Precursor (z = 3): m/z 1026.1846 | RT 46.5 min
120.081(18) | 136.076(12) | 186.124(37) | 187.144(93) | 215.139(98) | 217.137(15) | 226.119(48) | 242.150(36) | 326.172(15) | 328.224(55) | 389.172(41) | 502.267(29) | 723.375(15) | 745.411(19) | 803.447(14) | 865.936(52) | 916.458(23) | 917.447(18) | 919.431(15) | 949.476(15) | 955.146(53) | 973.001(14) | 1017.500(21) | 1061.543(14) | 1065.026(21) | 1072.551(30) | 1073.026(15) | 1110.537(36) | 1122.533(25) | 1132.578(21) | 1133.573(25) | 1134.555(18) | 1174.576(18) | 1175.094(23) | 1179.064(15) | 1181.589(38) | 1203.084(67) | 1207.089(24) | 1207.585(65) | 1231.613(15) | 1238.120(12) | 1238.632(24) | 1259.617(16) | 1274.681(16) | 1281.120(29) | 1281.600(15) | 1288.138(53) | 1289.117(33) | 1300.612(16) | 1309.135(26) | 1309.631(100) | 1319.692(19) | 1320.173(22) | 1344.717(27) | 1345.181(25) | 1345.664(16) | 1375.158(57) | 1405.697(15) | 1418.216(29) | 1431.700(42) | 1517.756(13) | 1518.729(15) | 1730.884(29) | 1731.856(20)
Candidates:
1. NVPQYISMAQLTPEVMAAAEESAKEQLK (90%)
Mods: none | Precursor mass error: +2.0 ppm | Intensity explained: 28% | Bond coverage: 12 of 27 | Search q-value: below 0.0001 | Protein match: Elongation factor Ts (tsf, F0RC27) | Taxon: Cellulophaga lytica | Measured neutral mass: 3075.532 Da
Marked peaks: 136.076 -> imm. Y; 186.124 -> a(2); 326.172 -> internal PEV; 502.267 -> internal PQYI; 803.447 -> y(7); 865.936 -> y(16)^2; 916.458 -> y(17)^2; 955.146 -> y(26)^3; 973.001 -> y(18)^2; 1061.543 -> y(9); 1072.551 -> y(20)^2; 1132.578 -> y(10); 1133.573 -> y(10) iso1; 1181.589 -> y(22)^2; 1238.120 -> y(23)^2; 1238.632 -> y(23)^2 iso1; 1274.681 -> y(12); 1375.158 -> y(25)-NH3^2; 1405.697 -> y(13); 1730.884 -> y(16)

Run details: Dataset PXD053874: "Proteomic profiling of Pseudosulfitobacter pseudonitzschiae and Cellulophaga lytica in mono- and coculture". Species listed for the study: Cellulophaga lytica and Pseudosulfitobacter pseudonitzschiae. Recorded for this sample: material: cells from agar colonies; medium: RMAR agar (1.2% agar). Enzyme used for proteolysis: trypsin. Peptides were fragmented with HCD and the spectra were recorded on Orbitrap Exploris 480.